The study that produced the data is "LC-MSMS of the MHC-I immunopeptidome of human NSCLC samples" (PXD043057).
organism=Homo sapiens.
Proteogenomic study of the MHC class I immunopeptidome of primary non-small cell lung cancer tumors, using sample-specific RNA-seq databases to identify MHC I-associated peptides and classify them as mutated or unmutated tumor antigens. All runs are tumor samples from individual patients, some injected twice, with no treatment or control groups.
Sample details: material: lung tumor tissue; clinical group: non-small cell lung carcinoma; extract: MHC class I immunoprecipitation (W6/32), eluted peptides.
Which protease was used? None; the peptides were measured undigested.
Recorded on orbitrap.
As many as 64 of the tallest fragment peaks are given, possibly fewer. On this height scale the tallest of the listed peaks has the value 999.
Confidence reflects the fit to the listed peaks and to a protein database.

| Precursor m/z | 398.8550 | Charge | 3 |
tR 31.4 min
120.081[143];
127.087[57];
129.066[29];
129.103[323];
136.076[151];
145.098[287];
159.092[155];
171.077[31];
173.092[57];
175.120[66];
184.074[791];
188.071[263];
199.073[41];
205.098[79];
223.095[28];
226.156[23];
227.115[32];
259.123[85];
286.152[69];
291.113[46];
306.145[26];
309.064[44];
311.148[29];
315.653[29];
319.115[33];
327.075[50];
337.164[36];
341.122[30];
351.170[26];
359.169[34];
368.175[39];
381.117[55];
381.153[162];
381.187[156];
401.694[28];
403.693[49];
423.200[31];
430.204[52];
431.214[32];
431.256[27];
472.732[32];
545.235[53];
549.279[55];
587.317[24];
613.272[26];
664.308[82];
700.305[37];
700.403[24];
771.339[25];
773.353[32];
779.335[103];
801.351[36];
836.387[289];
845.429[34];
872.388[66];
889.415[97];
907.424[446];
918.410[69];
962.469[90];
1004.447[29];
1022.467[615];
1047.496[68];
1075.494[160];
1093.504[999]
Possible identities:
* TASRDDRSTW 99%
PTMs: none | Elemental formula: C48H75N17O19 | Calculated mass: 1193.5425 Da | Mass error: +0.5 ppm | Intensity explained: 41% | Bond coverage: 8 of 9 | Organism: Homo sapiens | Precursor neutral mass: 1193.543 Da
What each peak is:
120.081[143] = ?;
127.087[57] = ?;
129.066[29] = ?;
129.103[323] = ?;
136.076[151] = ?;
145.098[287] = a2+;
159.092[155] = imm. W;
171.077[31] = ?;
173.092[57] = b2+;
175.120[66] = ?;
184.074[791] = ?;
188.071[263] = ?;
199.073[41] = ?;
205.098[79] = y1+;
223.095[28] = ?;
226.156[23] = ?;
227.115[32] = ?;
259.123[85] = ?;
286.152[69] = ?;
291.113[46] = ?;
306.145[26] = y2+;
309.064[44] = ?;
311.148[29] = ?;
315.653[29] = ?;
319.115[33] = ?;
327.075[50] = ?;
337.164[36] = ?;
341.122[30] = ?;
351.170[26] = ?;
359.169[34] = internal SRD;
368.175[39] = ?;
381.117[55] = ?;
381.153[162] = ?;
381.187[156] = ?;
401.694[28] = b7++;
403.693[49] = ?;
423.200[31] = ?;
430.204[52] = internal ASRD;
431.214[32] = ?;
431.256[27] = ?;
472.732[32] = ?;
545.235[53] = ?;
549.279[55] = y4+;
587.317[24] = ?;
613.272[26] = ?;
664.308[82] = y5+;
700.305[37] = ?;
700.403[24] = ?;
771.339[25] = ?;
773.353[32] = ?;
779.335[103] = y6+;
801.351[36] = ?;
836.387[289] = ?;
845.429[34] = ?;
872.388[66] = b8-NH3+;
889.415[97] = b8+;
907.424[446] = ?;
918.410[69] = y7-NH3+;
962.469[90] = ?;
1004.447[29] = ?;
1022.467[615] = y8+;
1047.496[68] = ?;
1075.494[160] = y9-H2O+;
1093.504[999] = y9+